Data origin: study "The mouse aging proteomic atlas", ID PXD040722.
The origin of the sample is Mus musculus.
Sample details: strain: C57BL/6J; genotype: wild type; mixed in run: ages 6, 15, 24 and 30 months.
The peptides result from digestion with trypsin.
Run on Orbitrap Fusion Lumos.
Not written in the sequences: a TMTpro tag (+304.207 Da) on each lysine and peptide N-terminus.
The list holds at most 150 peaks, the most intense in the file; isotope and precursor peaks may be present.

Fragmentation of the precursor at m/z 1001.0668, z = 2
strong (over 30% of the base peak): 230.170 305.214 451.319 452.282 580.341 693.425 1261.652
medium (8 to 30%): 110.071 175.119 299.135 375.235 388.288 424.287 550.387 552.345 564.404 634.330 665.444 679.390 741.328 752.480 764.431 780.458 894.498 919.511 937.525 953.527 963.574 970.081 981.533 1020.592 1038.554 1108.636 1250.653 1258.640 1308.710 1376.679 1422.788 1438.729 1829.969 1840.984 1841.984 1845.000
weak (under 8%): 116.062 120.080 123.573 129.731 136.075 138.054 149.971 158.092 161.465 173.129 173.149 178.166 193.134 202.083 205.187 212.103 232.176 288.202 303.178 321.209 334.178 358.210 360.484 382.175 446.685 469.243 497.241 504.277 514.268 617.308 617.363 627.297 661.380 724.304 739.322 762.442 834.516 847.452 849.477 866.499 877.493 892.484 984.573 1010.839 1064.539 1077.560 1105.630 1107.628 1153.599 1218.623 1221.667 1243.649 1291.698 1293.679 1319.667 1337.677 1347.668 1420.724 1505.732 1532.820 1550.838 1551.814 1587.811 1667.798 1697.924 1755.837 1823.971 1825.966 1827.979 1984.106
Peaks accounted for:
ion	m/z
y1 +K	451.319
y2 +L	564.404
y3 +T	665.444
y4 +S	752.480
y6 +PN	963.574
y7 +G	1020.592
y8 +S	1107.628
y9 +N	1221.667
y10 +S	1308.710
b1 +F	452.282
b2 +Q	580.341
b3 +L	693.425
b4 +S	780.458
b5 +N	894.498
b6 +S	981.533
b7 +G	1038.554
b4-H2O	762.442
b10-NH3	1319.667
b12-H2O	1532.820
a1	424.287
a2	552.345
a5	866.499
int(PNS)	299.135
F immonium	120.080
tag ion	305.214
Putative IDs:
* FQLSNSGPNSTLK 99%
Modified residues: only the fixed ones
Precursor error: +0.1 ppm
Intensity explained: 41%
Bond coverage: 11 of 12
Protein match: Extended synaptotagmin-2 (Esyt2, Q3TZZ7)
Residues: 559-571
Stretches of unproven order: P8-N9